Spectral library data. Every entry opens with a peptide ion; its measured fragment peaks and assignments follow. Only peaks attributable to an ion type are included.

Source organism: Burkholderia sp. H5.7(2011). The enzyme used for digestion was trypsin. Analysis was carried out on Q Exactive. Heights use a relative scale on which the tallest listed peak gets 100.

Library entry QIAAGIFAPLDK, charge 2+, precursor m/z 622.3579
86.097 38 L/I immonium
101.072 8 a(1)
120.081 12 F immonium
129.066 15 internal-AG
129.102 15 y(1)-H2O
130.087 7 y(1)-NH3
143.118 9 internal-GI-CO
147.113 12 y(1)
171.113 4 internal-GI
183.150 7 internal-PL-CO
200.103 6 internal-AAG
211.144 4 internal-PL
214.155 66 a(2)
224.140 15 b(2)-H2O
225.123 6 b(2)-NH3
242.150 20 b(2)
244.131 4 y(2)-H2O
262.140 25 y(2)
285.192 4 a(3)
295.176 12 b(3)-H2O
296.160 29 b(3)-NH3
313.187 13 b(3)
318.181 4 internal-GIF
326.172 19 internal-PLD
366.216 6 b(4)-H2O
367.197 14 b(4)-NH3
375.224 5 y(3)
389.218 4 internal-AGIF
397.208 4 internal-APLD
423.236 7 b(5)-H2O
424.219 20 b(5)-NH3
454.266 8 y(4)-H2O
472.277 100 y(4)
536.321 6 b(6)-H2O
543.314 25 y(5)
613.351 14 p-H2O²⁺
613.853 14 p-H2O²⁺ 13C
683.391 8 b(7)-H2O
690.383 34 y(6)
754.426 11 b(8)-H2O
803.470 6 y(7)
860.489 25 y(8)
931.526 13 y(9)
1002.563 30 y(10)
Match probability: 99%

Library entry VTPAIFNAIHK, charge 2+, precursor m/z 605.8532
84.081 16 K-NH3 immonium
86.097 38 L/I immonium
110.072 13 H immonium
120.081 65 F immonium
129.103 25 y(1)-H2O
130.087 8 y(1)-NH3
141.102 21 internal-PA-CO
147.113 20 y(1)
169.097 53 internal-PA
173.129 32 a(2)
201.123 21 b(2)
266.162 8 y(2)-H2O
282.181 16 internal-PAI
284.172 22 y(2)
421.748 5 y(7)²⁺
446.241 4 internal-AIFN
457.269 5 y(8)²⁺
505.793 100 y(9)²⁺
556.315 7 y(10)²⁺
582.337 11 y(5)
614.333 8 internal-PAIFNA
729.405 45 y(6)
842.491 38 y(7)
913.528 23 y(8)
1010.580 37 y(9)
Match probability: 99%

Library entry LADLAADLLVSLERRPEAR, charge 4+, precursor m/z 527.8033
157.134 84 a(2)
173.129 4 internal-SL-CO
175.119 24 y(1)
185.128 51 b(2)
201.124 81 internal-SL
229.118 32 internal-DL
246.156 20 y(2)
300.155 66 b(3)
371.195 7 internal-ADLA
392.732 16 y(6)²⁺
472.253 7 y(4)
480.289 34 y(12)³⁺
542.310 14 y(14)³⁺
542.644 26 y(14)³⁺ 13C
565.990 80 y(15)³⁺
603.684 44 y(16)³⁺
604.018 56 y(16)³⁺ 13C
642.026 72 y(17)³⁺
642.362 100 y(17)³⁺ 13C
654.874 8 y(11)-NH3²⁺
663.389 9 y(11)²⁺
665.703 45 y(18)³⁺
670.336 26 b(7)
719.930 23 y(12)²⁺
777.443 30 y(13)²⁺
804.450 19 y(14)-NH3²⁺
812.959 50 y(14)²⁺
839.967 29 y(15)-NH3²⁺
848.477 58 y(15)²⁺
Match probability: 99%